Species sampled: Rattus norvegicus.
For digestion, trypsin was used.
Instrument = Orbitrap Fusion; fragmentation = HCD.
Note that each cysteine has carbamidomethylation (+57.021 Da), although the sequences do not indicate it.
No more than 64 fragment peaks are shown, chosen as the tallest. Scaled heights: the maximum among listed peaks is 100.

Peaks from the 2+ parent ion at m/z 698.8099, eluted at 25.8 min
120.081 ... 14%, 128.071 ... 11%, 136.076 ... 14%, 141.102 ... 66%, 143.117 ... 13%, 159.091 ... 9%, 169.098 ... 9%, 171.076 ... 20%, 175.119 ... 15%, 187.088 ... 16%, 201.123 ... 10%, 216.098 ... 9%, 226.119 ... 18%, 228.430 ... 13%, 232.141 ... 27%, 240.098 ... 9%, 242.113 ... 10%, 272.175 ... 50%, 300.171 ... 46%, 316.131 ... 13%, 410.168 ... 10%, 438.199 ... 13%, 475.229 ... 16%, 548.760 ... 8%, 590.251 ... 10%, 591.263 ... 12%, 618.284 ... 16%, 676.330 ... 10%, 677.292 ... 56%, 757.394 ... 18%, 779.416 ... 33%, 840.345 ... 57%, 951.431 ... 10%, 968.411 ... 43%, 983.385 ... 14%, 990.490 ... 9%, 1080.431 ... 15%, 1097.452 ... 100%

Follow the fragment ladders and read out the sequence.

The precursor, m/z 698.8099 with charge state 2+, has neutral mass 1395.605 Da.

The y-ion series, read from the C-terminus, with a start of 19.018 (water plus a proton):
y1 175.119: +156.101 = R
y2 232.141: +57.022 = G
y4 475.229: +243.088 = a gap (could be D + Q, or E + N, or G + W, in either order)
y5 590.251: +115.022 = D
y6 677.292: +87.041 = S
y7 840.345: +163.053 = Y
y8 968.411: +128.066 = Q
y9 1097.452: +129.041 = E
MH+ exceeds the last y ion by 299.16, corresponding to a gap (could be L/I + W, in either order)

From these steps alone: [gap 299.16]EQYSD[gap 243.088]GR.

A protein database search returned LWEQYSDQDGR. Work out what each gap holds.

LW accounts for the 299.16 gap (calc. 299.163).
QD accounts for the 243.088 gap (calc. 243.086).
Whole peptide: calculated 1395.606 Da, measured 1395.605.

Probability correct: 99%
Annotated peaks: 175.119 is y1; 232.141 is y2; 475.229 is y4; 590.251 is y5; 677.292 is y6; 840.345 is y7; 968.411 is y8; 1097.452 is y9; 300.171 is b2; 1080.431 is y9-NH3; 272.175 is a2; 316.131 is int. WE; 136.076 is Imm-Y; 159.091 is Imm-W